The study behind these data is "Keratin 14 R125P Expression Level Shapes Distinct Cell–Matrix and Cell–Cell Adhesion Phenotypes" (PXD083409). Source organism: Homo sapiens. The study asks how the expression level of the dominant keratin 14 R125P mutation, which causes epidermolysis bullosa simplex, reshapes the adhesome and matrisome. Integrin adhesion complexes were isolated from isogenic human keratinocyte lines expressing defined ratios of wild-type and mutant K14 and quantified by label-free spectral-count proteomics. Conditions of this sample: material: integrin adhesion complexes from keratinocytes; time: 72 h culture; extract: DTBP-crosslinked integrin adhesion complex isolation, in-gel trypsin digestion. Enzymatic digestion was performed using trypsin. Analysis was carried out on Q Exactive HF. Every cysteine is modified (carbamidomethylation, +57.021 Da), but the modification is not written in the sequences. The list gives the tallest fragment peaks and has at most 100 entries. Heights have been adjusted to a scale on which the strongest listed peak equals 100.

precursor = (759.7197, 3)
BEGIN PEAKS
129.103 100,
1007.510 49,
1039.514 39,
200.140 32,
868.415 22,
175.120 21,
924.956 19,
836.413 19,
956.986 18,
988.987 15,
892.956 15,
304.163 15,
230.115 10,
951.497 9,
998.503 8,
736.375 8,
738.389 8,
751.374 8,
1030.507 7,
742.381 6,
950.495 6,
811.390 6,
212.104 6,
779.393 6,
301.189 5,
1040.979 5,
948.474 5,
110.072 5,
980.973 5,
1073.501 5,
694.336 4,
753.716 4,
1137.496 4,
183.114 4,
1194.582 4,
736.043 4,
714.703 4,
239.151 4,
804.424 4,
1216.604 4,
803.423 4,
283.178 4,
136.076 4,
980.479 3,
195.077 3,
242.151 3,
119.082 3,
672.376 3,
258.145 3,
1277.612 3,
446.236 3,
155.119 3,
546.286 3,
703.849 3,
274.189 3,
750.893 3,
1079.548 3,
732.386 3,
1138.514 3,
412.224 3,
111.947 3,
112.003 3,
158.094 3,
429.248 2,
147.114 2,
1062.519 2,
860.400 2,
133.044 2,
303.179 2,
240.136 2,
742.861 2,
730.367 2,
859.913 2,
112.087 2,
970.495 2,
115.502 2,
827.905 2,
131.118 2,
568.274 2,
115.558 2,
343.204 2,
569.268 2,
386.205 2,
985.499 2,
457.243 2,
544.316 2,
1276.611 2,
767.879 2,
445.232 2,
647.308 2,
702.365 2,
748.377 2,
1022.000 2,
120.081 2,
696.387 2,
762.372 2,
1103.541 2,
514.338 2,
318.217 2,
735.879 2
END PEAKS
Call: AKTQINSQLRPMM[Oxidation]SELEER 0.60; AKTQINSQLRPM[Oxidation]MSELEER 0.40
The site of the modification is ambiguous.
Source protein: Laminin subunit gamma-2 (LAMC2, Q13753)
Measured neutral mass: 2276.137 Da
Matched peaks, assuming the first: {"1007.510": "y(17)-CH4SO^2+", "1039.514": "y(17)^2+", "200.140": "b(2)", "868.415": "y(14)^2+", "175.120": "y(1)", "924.956": "y(15)^2+", "836.413": "y(14)-CH4SO^2+", "956.986": "y(16)-CH4SO^2+", "988.987": "y(16)^2+", "892.956": "y(15)-CH4SO^2+", "304.163": "y(2)", "736.375": "y(18)^3+ iso1", "738.389": "parent-CH4SO^3+", "1030.507": "y(17)-H2O^2+", "811.390": "y(13)^2+", "779.393": "y(13)-CH4SO^2+", "301.189": "b(3)", "980.973": "y(16)-NH3^2+ iso1", "1073.501": "y(9)-CH4SO", "753.716": "parent-H2O^3+", "1137.496": "y(9)", "183.114": "b(2)-NH3", "736.043": "y(18)^3+", "283.178": "b(3)-H2O", "980.479": "y(16)-NH3^2+", "546.286": "y(4)", "703.849": "y(11)^2+", "412.224": "b(4)-NH3", "158.094": "y(1)-NH3", "429.248": "b(4)", "112.087": "Imm-R-NH3", "457.243": "int. TQIN", "767.879": "y(12)^2+", "647.308": "y(10)^2+", "762.372": "y(6)", "735.879": "y(12)-CH4SO^2+"}